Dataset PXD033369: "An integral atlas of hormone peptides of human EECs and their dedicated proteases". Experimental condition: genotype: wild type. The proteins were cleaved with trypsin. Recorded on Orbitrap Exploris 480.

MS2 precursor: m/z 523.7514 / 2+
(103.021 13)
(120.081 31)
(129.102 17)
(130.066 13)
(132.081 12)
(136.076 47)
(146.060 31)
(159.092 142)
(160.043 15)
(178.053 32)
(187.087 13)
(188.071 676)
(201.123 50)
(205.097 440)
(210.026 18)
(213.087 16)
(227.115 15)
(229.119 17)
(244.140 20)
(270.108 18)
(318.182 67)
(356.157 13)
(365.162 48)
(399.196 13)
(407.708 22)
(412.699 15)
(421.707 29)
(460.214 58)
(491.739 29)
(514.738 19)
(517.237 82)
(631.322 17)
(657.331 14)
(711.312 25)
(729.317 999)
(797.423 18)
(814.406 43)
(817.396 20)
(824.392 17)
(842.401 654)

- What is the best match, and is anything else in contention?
  SRSEGPDLW (0.99)

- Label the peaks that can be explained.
  m/z 205.097: y1
m/z 318.182: y2
m/z 244.140: b2
m/z 460.214: b4
m/z 517.237: b5
m/z 729.317: b7
m/z 365.162: b7++
m/z 842.401: b8
m/z 421.707: b8++
m/z 187.087: y1-H2O
m/z 227.115: b2-NH3
m/z 711.312: b7-H2O
m/z 356.157: b7-H2O++
m/z 824.392: b8-H2O
m/z 412.699: b8-H2O++
m/z 814.406: a8
m/z 201.123: int. DL-CO
m/z 213.087: int. PD
m/z 229.119: int. DL
m/z 270.108: int. GPD
m/z 159.092: imm W

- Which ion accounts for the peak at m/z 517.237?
  At m/z 517.237: b5, corresponding to the first 5 residues (SRSEG), charge 1+.

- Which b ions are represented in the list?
  b2, b4, b5, b7 and b8.